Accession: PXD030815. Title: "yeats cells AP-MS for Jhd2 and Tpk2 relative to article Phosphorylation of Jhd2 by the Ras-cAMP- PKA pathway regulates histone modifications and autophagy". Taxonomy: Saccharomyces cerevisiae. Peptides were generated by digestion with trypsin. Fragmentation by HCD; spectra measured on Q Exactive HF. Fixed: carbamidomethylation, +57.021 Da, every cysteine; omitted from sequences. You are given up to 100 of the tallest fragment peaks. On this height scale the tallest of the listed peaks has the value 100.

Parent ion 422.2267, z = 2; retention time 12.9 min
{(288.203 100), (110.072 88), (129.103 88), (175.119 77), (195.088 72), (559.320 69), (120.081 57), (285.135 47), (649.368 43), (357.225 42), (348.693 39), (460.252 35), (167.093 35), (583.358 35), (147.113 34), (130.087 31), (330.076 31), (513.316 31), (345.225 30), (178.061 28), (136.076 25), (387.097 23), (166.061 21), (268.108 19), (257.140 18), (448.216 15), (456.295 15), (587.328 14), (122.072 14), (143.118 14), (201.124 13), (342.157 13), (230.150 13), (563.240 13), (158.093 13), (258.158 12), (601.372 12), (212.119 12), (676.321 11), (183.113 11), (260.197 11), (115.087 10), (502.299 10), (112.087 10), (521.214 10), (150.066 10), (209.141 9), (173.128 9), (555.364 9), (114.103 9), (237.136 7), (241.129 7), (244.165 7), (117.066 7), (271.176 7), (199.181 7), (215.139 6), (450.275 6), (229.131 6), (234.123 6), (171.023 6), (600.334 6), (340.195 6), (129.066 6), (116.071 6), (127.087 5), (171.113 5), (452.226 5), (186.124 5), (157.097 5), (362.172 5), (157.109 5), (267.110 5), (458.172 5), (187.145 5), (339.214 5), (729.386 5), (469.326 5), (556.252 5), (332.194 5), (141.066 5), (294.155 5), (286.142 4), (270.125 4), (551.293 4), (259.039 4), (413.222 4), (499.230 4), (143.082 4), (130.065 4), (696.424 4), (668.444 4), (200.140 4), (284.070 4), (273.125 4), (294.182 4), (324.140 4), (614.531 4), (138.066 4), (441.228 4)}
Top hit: GHFVDIR [fairly confident, 90%]
PTMs: none
Elemental formula: C38H58N12O10
Calculated monoisotopic mass: 842.4399 Da
Error: -1.2 ppm
From protein: 3-isopropylmalate dehydratase (LEU1, P07264)
Residues: 471-477
Specificity: one end was not made by the enzyme
Stretches of unproven order: G1-H2
What each peak is: y1 = 175.119 | y2 = 288.203 | y4 = 502.299 | y5 = 649.368 | b2 = 195.088 | b3 = 342.157 | b4 = 441.228 | b5 = 556.252 | y1-18 = 157.109 | y1-17 = 158.093 | y2-17 = 271.176 | a2 = 167.093 | precursor-18(2+) = 413.222 | FVD internal = 362.172 | HFVD internal = 499.230 | Imm-H = 110.072 | Imm-R-17 = 112.087 | Imm-F = 120.081